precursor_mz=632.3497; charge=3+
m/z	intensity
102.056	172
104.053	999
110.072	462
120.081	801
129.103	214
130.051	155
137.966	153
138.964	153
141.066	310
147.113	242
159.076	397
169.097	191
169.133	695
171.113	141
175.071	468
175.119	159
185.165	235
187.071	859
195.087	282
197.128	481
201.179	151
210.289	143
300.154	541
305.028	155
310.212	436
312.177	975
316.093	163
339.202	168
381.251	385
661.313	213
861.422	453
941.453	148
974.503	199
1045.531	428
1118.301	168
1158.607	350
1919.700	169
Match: GEIVAAPVLALSLSFDHR
Match probability: 99%
PTMs: none
Calculated monoisotopic mass: 1894.0312 Da
Error: -2.1 ppm
Backbone bonds with an ion: 9 of 17
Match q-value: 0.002
Source protein: Dihydrolipoyllysine-residue acetyltransferase component of pyruvate dehydrogenase complex (pdhC, P21883)
Residues: 397-414
Taxon: Bacillus subtilis
Termini: one end was not made by the enzyme
Assigned peaks: [(102.056, "immonium E"), (110.072, "immonium H"), (120.081, "immonium F"), (159.076, "a2"), (169.097, "internal-AP"), (169.133, "internal-PV-CO"), (171.113, "internal-VA"), (175.119, "y1"), (187.071, "b2"), (197.128, "internal-PV"), (300.154, "b3"), (310.212, "internal-PVL"), (312.177, "y2"), (339.202, "internal-VAAP"), (381.251, "internal-APVL"), (661.313, "y5"), (861.422, "y7"), (974.503, "y8"), (1045.531, "y9"), (1158.607, "y10")]

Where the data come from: Taxonomy: Bacillus subtilis subsp. subtilis str. 168. The sample: strain: 168. Digestion was done with trypsin. Data acquired on Q Exactive.